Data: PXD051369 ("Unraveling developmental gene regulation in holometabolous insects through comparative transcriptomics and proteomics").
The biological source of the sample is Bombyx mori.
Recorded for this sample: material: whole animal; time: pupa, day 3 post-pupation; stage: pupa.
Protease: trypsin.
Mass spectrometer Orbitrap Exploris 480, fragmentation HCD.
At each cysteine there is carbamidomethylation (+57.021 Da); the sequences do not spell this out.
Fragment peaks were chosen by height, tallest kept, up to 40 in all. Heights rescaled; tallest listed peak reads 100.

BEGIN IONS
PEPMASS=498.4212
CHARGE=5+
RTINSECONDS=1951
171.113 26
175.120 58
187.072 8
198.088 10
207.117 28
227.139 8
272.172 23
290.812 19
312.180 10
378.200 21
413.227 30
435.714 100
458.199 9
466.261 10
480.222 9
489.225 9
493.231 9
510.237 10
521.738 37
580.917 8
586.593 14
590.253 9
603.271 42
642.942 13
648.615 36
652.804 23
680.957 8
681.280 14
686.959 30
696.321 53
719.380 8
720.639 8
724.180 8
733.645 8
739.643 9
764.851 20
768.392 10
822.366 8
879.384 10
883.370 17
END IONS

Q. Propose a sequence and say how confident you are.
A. LGTGTDGENDHSVYGDDRADTHR
Certainty: very high

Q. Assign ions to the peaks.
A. 171.11 [b2] | 175.12 [y1] | 187.07 [int GE] | 207.12 [y3^2+] | 290.81 [y7^3+] | 312.18 [y2] | 378.20 [y6^2+] | 413.23 [y3] | 435.71 [y7^2+] | 458.20 [int DDRA] | 493.23 [y8^2+] | 510.24 [y13^3+] | 521.74 [y9^2+] | 586.59 [y15^3+] | 603.27 [y10^2+] | 648.62 [y17^3+] | 652.80 [y11^2+] | 686.96 [y18^3+] | 696.32 [y12^2+] | 720.64 [y19^3+] | 739.64 [y20^3+] | 764.85 [y13^2+] | 822.37 [y14^2+] | 879.38 [y15^2+]